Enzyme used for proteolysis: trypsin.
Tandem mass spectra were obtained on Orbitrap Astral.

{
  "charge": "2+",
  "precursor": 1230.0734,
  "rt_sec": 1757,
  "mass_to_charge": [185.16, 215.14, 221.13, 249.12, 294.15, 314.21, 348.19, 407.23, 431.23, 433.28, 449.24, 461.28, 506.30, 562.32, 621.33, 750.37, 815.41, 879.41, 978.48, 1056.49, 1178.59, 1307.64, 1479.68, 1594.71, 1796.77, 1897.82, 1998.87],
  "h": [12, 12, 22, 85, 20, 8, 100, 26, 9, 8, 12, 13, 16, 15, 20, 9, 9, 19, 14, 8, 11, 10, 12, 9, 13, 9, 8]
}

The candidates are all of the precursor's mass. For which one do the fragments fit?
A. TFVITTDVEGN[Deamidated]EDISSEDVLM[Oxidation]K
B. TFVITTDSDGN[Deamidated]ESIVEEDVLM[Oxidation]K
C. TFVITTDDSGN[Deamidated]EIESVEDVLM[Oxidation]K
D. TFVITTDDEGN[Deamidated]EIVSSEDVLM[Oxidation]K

Answer: B

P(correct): 98%
Marked peaks: 348.19 -> b3, 249.12 -> b2, 407.23 -> y3, 221.13 -> a2, 294.15 -> y2, 621.33 -> y5, 879.41 -> y7, 506.30 -> y4, 562.32 -> b5, 978.48 -> y8, 461.28 -> b4, 1796.77 -> y16, 1479.68 -> y13, 215.14 -> internal IT, 1178.59 -> y10, 1307.64 -> y11, 1594.71 -> y14, 815.41 -> y7-CH4SO, 750.37 -> y6, 1897.82 -> y17, 433.28 -> a4, 1056.49 -> y19++, 1998.87 -> y18, 314.21 -> internal VIT